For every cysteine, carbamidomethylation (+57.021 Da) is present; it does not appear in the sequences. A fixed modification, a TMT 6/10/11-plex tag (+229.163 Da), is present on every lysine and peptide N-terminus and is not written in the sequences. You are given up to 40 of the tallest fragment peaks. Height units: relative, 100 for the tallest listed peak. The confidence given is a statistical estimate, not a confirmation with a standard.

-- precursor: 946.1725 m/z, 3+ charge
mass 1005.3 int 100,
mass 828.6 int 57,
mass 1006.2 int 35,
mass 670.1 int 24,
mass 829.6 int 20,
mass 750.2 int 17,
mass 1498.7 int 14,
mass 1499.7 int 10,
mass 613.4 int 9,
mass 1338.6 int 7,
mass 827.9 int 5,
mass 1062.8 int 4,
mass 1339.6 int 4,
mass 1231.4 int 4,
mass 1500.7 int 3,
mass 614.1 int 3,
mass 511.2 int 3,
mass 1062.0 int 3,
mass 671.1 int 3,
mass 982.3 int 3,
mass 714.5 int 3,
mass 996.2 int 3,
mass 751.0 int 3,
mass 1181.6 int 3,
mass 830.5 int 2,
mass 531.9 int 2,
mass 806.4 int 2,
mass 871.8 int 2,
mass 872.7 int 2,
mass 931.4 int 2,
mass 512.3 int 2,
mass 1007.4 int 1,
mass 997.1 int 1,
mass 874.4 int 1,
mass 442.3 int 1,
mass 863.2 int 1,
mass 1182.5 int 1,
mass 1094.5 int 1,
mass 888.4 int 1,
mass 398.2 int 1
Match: VLVTADPHYIPGYSGYCPQLK (0.99)
Mods: only the fixed ones
Elemental formula: C126[13C]8H204N28[15N]2O35S
Calculated mass: 2835.5035 Da
Matched intensity: 73%
Source protein: Ciliary microtubule inner protein 2B (cimip2b, A0A671Y8A8)
Protein positions: 11-31
Residues the ladder does not order: V1-L2, V3-D6, P7-H8, P11-Y13, S14-Y16, P18-L20
Annotation:
b2	442.3
b8++	531.9
b9++	613.4
b10++	670.1
y4	714.5
y11++	750.2
b6 or b13++	828.6
b16++	982.3
y15-H2O++	996.2
y15++	1005.3
b17++	1062.0
y8	1181.6
y8 M+1	1182.5
b20++	1231.4
b10	1338.6
b10 M+1	1339.6
y11	1498.7
y11 M+1	1499.7

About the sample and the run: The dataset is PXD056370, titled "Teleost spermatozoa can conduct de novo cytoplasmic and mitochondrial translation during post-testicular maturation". The biological source of the sample is Sparus aurata. FACS-isolated cells or sperm lysed in SDS; FASP tryptic digestion; TMT 6-plex (whole cell) or 10-plex (nuclear) labelling; SCX or high-pH RP fractionation; nanoLC-MS/MS on LTQ-Orbitrap XL (CID/HCD) or Orbitrap Fusion Lumos (SPS-MS3). Proteins were digested with trypsin. Ion dissociation was performed by CID. The fragment scans are low resolution (about ±0.5 m/z).